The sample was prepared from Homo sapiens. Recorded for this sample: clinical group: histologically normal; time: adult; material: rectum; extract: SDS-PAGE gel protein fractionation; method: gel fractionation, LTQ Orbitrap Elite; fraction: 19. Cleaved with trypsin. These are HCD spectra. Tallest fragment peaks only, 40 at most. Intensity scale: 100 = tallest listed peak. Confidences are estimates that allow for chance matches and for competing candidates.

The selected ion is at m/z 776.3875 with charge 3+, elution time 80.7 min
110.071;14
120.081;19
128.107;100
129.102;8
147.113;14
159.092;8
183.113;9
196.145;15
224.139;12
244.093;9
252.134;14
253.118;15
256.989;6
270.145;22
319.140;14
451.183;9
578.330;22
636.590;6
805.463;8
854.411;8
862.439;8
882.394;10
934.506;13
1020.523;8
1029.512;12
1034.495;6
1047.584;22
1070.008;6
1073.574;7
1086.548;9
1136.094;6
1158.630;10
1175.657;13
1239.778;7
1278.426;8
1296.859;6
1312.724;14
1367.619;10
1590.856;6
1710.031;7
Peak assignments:
mz,ion
147.113,y1 +K
578.330,y5
805.463,y7 +NI
934.506,y8 +E
1047.584,y9 +L
1175.657,y10 +Q
1312.724,y11 +H
1029.512,y17^2
1086.548,y18^2 +N
270.145,b2 +[+42.0106]-IN
1034.495,b17^2
129.102,y1-18
1158.630,y10-17
862.439,y14-17^2
1020.523,y17-18^2
252.134,b2-18
253.118,b2-17
128.107,a1
244.093,internal NE
319.140,internal GNF
110.071,imm H
120.081,imm F
159.092,imm W
Shortlist:
* [+42.0106]-INESTQNWHQLENIGNFIK	99%
Modified residues: acetylation on the N-terminus
Cleavages seen: 10 of 18
Protein: Calponin-1 (CNN1, P51911)
Position in protein: 75-93
Observed mass: 2326.141 Da